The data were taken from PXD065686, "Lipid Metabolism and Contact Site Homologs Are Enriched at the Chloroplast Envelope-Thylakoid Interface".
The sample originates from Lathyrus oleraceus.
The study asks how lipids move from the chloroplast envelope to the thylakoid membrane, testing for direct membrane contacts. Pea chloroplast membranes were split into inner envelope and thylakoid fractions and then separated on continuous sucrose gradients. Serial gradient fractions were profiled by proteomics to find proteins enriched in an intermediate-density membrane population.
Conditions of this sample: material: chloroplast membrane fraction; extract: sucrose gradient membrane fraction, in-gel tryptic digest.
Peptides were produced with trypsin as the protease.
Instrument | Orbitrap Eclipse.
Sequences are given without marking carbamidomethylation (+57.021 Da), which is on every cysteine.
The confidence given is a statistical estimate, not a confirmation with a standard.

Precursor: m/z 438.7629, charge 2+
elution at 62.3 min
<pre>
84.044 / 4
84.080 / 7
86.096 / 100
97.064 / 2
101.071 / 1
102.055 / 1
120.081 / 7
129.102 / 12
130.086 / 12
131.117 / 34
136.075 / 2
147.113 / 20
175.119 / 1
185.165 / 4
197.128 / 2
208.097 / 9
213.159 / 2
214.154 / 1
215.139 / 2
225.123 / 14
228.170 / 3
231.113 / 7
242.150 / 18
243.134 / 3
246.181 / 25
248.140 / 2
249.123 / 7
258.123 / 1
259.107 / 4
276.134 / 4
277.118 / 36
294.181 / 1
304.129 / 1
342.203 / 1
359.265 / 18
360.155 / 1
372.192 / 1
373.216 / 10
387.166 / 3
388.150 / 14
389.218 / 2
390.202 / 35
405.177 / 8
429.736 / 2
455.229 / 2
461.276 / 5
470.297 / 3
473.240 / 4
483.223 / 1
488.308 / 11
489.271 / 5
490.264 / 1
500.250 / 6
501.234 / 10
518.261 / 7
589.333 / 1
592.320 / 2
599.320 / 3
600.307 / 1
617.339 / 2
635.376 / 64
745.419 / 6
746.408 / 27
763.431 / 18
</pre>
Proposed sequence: LQFELVK - secure
Modifications: none
Molecular formula: C42H69N9O11
Calculated monoisotopic mass: 875.5117 Da
Error: -0.5 ppm
Matched intensity: 85%
Bonds covered: 6 of 6
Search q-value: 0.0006
Observed mass: 875.511 Da
Matched peaks: [(84.044, "imm E-H2O"), (84.080, "imm K-NH3"), (86.096, "imm L/I"), (101.071, "imm Q"), (102.055, "imm E"), (120.081, "imm F"), (129.102, "y1-H2O"), (130.086, "y1-NH3"), (147.113, "y1"), (185.165, "internal-LV-CO"), (213.159, "internal-LV"), (214.154, "a2"), (215.139, "internal-EL-CO"), (225.123, "b2-NH3"), (228.170, "y2-H2O"), (242.150, "b2"), (243.134, "internal-EL"), (246.181, "y2"), (248.140, "internal-QF-CO"), (249.123, "internal-FE-CO"), (259.107, "internal-FE-H2O"), (276.134, "internal-QF"), (277.118, "internal-FE"), (342.203, "internal-ELV"), (359.265, "y3"), (372.192, "b3-NH3"), (373.216, "y6-H2O++"), (387.166, "internal-QFE-H2O"), (389.218, "b3"), (390.202, "internal-FEL"), (405.177, "internal-QFE"), (470.297, "y4-H2O"), (488.308, "y4"), (489.271, "internal-FELV"), (490.264, "a4"), (500.250, "b4-H2O"), (501.234, "b4-NH3"), (518.261, "b4"), (635.376, "y5"), (745.419, "y6-H2O"), (746.408, "y6-NH3"), (763.431, "y6")]